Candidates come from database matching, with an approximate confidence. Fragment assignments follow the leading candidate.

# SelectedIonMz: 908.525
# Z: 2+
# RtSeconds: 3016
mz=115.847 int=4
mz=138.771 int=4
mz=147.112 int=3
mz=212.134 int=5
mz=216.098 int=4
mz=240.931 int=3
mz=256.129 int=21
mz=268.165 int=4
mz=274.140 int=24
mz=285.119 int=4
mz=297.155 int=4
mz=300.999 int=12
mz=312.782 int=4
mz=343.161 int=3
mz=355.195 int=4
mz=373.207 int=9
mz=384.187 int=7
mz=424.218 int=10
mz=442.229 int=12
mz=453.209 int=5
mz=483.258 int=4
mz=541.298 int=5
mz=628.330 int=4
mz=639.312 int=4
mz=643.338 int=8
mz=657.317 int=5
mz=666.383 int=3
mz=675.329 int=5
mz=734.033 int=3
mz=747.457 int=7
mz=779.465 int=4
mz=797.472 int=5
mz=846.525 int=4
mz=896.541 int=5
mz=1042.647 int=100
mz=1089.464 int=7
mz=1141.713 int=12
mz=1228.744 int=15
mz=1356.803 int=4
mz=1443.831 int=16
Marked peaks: y1 at 147.112, int SQ at 216.098, b3-H2O at 256.129, b3 at 274.140, b4-H2O at 355.195, b4 at 373.207, b5-H2O at 442.229, b7-H2O at 657.317, b7 at 675.329, y6 at 747.457, y7 at 846.525, y9 at 1042.647, y10 at 1141.713, y11 at 1228.744, y12 at 1356.803, y13 at 1443.831
Top candidate: SSVVSQSVPVVSK[Lactyl]TIVK
Est. probability: 85%
Other possibilities: none close
Modified residues: lactylation on K13
Elemental formula: C80H142N20O27
Explained intensity: 67%
Bond coverage: 9 of 16
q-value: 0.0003
Neutral mass: 1815.035 Da
Residues the ladder does not order: S1-V3, P9-V10, S12-V16

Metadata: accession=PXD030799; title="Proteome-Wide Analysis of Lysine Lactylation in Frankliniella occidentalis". The sample comes from Frankliniella sp. BIOUG14947-G11. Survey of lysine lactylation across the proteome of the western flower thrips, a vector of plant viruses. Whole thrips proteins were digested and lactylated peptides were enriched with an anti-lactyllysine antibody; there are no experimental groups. Sample details: material: whole insect; extract: anti-lactyllysine immunoaffinity enrichment. Protease: trypsin. The instrument in this experiment was Q Exactive HF; ions were fragmented by HCD.